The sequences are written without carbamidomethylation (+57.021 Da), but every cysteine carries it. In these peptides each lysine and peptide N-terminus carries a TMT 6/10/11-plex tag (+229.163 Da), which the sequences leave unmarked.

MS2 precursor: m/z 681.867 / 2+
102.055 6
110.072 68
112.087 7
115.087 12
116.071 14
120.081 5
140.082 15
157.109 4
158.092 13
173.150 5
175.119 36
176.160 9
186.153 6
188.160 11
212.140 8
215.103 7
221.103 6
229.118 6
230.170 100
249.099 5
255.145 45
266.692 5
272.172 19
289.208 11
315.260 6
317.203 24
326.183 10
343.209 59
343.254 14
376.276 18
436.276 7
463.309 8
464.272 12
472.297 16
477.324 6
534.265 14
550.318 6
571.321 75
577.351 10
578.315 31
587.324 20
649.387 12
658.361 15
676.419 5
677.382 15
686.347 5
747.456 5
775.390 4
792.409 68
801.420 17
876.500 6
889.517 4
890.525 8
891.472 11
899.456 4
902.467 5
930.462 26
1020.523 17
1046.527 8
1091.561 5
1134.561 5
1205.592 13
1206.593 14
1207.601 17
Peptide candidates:
1) SFNVDVEAPR, probability 0.99
Chemical formula: C57[13C]4H96N15[15N]O19 | Monoisotopic mass: 1361.7142 Da | Intensity explained: 60% | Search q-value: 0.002 | Protein match: Myosin-binding protein C, fast-type (Mybpc2, Q5XKE0) | Residues: 144-153 | Neutral mass: 1361.719 Da | Termini: one end was not made by the enzyme | Order taken from the database: none
Interpreted peaks:
102.055 6 imm(E)
110.072 68 unassigned
112.087 7 imm(R-NH3)
115.087 12 unassigned
116.071 14 unassigned
120.081 5 imm(F)
140.082 15 unassigned
157.109 4 y1-H2O
158.092 13 y1-NH3
173.150 5 unassigned
175.119 36 y1
176.160 9 unassigned
186.153 6 unassigned
188.160 11 unassigned
212.140 8 unassigned
215.103 7 int VD
221.103 6 unassigned
229.118 6 int VE
230.170 100 whole tag
249.099 5 unassigned
255.145 45 y2-NH3
266.692 5 unassigned
272.172 19 y2
289.208 11 a1
315.260 6 unassigned
317.203 24 b1
326.183 10 y3-NH3
343.209 59 y3
343.254 14 unassigned
376.276 18 unassigned
436.276 7 a2
463.309 8 unassigned
464.272 12 b2
472.297 16 unassigned
477.324 6 unassigned
534.265 14 unassigned
550.318 6 a3
571.321 75 y5
577.351 10 unassigned
578.315 31 b3
587.324 20 unassigned
649.387 12 a4
658.361 15 unassigned
676.419 5 unassigned
677.382 15 b4
686.347 5 y6
747.456 5 unassigned
775.390 4 b5-NH3
792.409 68 b5
801.420 17 unassigned
876.500 6 unassigned
889.517 4 unassigned
890.525 8 unassigned
891.472 11 b6
899.456 4 y8
902.467 5 unassigned
930.462 26 unassigned
1020.523 17 b7
1046.527 8 y9
1091.561 5 b8
1134.561 5 unassigned
1205.592 13 unassigned
1206.593 14 unassigned
1207.601 17 unassigned

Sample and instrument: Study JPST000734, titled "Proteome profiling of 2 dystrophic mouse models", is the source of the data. Material from Mus musculus was analysed. Sample details: strain: C57BL/6 background; material: tibialis anterior muscle; health: mixed: healthy and Duchenne muscular dystrophy models; time: 16 weeks of age; multiplexed genotypes: wild type, mdx, mdx52 (3 mice each); fraction: IEF fraction 38. Protein cleavage by trypsin. Fragment spectra were generated by HCD and measured on Q Exactive.